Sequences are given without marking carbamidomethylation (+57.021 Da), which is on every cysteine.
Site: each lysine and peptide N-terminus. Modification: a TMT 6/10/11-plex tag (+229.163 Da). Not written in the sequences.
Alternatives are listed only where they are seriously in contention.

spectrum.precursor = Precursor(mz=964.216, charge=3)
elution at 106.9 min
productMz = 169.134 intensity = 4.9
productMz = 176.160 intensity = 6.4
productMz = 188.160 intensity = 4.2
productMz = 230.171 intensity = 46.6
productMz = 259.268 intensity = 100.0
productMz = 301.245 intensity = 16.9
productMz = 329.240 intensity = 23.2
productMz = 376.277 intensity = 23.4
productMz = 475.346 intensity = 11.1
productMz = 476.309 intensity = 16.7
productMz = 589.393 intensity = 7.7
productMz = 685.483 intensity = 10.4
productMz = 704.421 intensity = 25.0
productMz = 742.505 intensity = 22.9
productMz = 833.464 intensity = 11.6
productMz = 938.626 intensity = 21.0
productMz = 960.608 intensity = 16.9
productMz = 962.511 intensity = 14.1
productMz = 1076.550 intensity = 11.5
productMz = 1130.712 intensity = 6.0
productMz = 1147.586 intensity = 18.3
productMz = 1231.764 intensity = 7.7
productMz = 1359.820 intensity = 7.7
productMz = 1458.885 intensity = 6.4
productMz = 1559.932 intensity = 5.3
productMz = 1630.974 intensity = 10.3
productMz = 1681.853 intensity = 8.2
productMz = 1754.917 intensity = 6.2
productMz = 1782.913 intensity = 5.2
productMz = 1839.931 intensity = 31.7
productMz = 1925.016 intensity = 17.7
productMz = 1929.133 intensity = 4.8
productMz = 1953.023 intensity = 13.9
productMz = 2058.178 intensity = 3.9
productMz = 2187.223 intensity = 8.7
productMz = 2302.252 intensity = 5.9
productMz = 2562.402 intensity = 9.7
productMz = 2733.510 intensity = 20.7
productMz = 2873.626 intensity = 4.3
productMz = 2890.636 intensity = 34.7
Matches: no peptide assigned
Neutral mass: 2889.626 Da

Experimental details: The sample material stems from Bacillus subtilis PY79. Conditions of this sample: strain: PY79; material: mature spores; extract: high pH reversed-phase peptide fraction; fraction: 6. The protease here was trypsin. The mass spectrometer used for acquisition was Orbitrap Fusion.